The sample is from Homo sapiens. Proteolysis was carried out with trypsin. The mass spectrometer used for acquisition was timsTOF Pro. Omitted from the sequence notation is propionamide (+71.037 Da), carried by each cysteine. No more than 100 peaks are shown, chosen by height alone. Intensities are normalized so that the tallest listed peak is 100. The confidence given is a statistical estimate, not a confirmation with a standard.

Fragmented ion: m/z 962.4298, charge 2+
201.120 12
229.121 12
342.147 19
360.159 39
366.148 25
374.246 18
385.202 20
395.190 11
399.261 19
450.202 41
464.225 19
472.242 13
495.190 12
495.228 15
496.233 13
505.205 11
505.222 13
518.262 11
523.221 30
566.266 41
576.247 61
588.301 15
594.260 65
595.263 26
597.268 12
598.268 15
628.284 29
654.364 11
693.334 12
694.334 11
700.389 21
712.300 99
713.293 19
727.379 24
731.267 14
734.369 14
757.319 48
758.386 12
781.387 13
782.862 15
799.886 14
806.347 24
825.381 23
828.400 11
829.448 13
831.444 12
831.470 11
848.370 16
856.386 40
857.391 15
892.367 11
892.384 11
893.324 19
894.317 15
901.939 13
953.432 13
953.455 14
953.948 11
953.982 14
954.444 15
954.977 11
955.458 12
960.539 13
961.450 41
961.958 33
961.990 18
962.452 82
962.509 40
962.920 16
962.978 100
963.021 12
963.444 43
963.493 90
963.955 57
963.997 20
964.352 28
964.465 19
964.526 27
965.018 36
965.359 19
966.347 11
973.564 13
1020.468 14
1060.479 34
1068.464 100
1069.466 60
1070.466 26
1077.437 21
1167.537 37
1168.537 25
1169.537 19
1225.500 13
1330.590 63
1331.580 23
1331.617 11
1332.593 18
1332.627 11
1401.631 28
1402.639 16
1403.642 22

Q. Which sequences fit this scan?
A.
#1 EVMYAYVDQLDFCEK	confident, 99%

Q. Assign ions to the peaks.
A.
* 201.120 = a2
* 229.121 = b2
* 342.147 = b3-H2O
* 360.159 = b3
* 366.148 = internal MYA
* 450.202 = y3
* 495.228 = a4
* 505.205 = b4-H2O
* 523.221 = b4
* 566.266 = a5
* 576.247 = b5-H2O
* 594.260 = b5
* 595.263 = b5 13C
* 597.268 = y4
* 712.300 = y5
* 757.319 = b6
* 782.862 = y12++
* 825.381 = y6
* 828.400 = a7
* 848.370 = y13++
* 856.386 = b7
* 857.391 = b7 13C
* 953.432 = y7
* 1068.464 = y8
* 1069.466 = y8 13C
* 1070.466 = y8 13C2
* 1167.537 = y9
* 1168.537 = y9 13C
* 1169.537 = y9 13C2
* 1330.590 = y10
* 1401.631 = y11
* 1402.639 = y11 13C
* 1403.642 = y11 13C2

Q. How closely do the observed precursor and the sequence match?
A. We calculate m/z 962.4288, so the error is +1.0 ppm.

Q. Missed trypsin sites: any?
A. Zero.

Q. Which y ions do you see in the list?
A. y3, y4, y5, y6, y7, y8, y9, y10, y11, y12 and y13.

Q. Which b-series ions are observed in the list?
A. b2, b3, b4, b5, b6 and b7.